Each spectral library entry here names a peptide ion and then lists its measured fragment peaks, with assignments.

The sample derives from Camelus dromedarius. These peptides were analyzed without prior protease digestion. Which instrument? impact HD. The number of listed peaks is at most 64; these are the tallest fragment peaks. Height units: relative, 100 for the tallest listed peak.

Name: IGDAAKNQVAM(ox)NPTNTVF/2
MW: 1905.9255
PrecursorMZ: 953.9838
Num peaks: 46
286.144 13 b3
289.165 8
297.160 13 NTV-H2O internal
313.155 16 NPT internal
315.169 11 NTV internal
357.183 10 b4
396.189 26
398.199 9
414.202 23 PTNT internal
427.208 37
480.252 23 y4
495.258 17
510.238 13
513.272 28 PTNTV internal
556.321 44 b6
609.294 12
619.231 11
627.329 10
645.280 15
661.336 15 y6-NH3
670.358 13 b7
678.353 99 y6
700.350 13
705.839 11 b14-NH3++
714.355 24 b14++
718.378 10
729.293 21
771.371 17 b15++
792.405 47 y7
798.422 22 b8
799.414 51
802.397 10 y15-H2O++
812.902 74 b16-H2O++
821.908 100 b16++
845.397 16
854.405 11
897.498 89 b9
939.415 11
945.993 12
968.528 23 b10
1010.478 25 y9
1115.565 11 b11
1117.572 13
1229.609 44 b12
1724.886 48
1742.898 43
P(correct): 99%